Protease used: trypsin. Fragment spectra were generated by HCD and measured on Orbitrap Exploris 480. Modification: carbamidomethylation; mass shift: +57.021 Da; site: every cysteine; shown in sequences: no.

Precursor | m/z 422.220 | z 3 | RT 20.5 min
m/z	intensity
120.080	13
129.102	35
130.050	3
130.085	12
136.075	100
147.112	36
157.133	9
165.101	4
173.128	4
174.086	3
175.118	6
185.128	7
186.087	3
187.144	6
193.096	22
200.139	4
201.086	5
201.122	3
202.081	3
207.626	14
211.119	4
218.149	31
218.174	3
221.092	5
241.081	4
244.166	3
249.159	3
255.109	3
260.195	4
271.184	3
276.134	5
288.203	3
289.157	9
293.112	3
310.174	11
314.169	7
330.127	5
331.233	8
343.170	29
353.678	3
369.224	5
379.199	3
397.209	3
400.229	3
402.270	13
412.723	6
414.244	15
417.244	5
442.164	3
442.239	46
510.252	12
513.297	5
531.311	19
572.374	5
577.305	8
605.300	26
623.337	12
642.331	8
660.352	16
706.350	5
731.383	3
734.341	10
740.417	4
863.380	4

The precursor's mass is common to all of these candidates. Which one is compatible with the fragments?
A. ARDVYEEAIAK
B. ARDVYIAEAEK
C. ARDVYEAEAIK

ARDVYEEAIAK, labeled A.

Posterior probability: 90%
Identified fragments:
ion	m/z
Imm-Y	136.075
b4	442.239
y1	147.112
y1-H2O	129.102
y2	218.149
b3	343.170
b5	605.300
y5	531.311
y6	660.352
a4	414.244
y4	402.270
y9-H2O++	510.252
y1-NH3	130.085
b6	734.341
internal AI-CO	157.133
a5	577.305
y3	331.233
internal AI	185.128
internal EAI	314.169
internal EEA	330.127
internal EA	201.086
y5-H2O	513.297
a6	706.350
y2-H2O	200.139
b7	863.380
b2-NH3	211.119
y2-NH3	201.122
internal YE	293.112